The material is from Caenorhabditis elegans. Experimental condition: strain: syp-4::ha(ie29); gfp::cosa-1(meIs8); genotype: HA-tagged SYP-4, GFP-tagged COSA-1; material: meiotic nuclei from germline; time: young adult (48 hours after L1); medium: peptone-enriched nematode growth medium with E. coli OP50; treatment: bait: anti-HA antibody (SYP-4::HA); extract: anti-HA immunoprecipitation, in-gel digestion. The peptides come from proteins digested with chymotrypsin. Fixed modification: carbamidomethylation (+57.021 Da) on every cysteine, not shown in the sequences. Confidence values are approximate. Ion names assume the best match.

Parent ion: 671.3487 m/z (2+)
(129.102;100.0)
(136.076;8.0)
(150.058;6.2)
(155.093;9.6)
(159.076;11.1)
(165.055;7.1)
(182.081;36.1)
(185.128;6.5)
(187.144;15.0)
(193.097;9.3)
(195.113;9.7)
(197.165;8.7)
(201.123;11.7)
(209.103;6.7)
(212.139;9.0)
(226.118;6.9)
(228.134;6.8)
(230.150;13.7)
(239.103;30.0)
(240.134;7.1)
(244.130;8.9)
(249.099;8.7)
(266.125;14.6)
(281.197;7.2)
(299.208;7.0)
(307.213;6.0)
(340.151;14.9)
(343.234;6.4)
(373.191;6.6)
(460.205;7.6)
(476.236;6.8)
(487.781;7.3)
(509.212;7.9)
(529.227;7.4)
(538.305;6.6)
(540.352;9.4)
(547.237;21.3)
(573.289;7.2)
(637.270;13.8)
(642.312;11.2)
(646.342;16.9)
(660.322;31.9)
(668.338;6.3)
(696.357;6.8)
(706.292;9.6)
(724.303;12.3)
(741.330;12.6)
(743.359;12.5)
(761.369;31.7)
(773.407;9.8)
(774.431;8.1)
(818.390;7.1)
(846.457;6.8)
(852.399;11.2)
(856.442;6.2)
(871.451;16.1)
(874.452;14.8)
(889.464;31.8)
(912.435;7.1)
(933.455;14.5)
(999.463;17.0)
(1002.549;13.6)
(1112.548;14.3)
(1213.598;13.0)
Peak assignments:
y(1)	182.081
y(2)	239.103
y(3)	340.151
y(6)	696.357
y(8)	912.435
y(9)	999.463
y(10)	1112.548
y(11)	1213.598
b(2)	230.150
b(3)	343.234
b(6)	646.342
b(7)	774.431
b(8)	889.464
b(9)	1002.549
b(2)-18	212.139
b(8)-18	871.451
int(TDKD)	460.205
immonium Y	136.076
Leading candidate: KTISTDKDITGY (0.99)
Molecular formula: C58H96N14O22 | Theoretical neutral mass: 1340.6824 Da | Error: +0.4 ppm | Matched intensity: 32% | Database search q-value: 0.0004 | Stretches of unproven order: T5-D6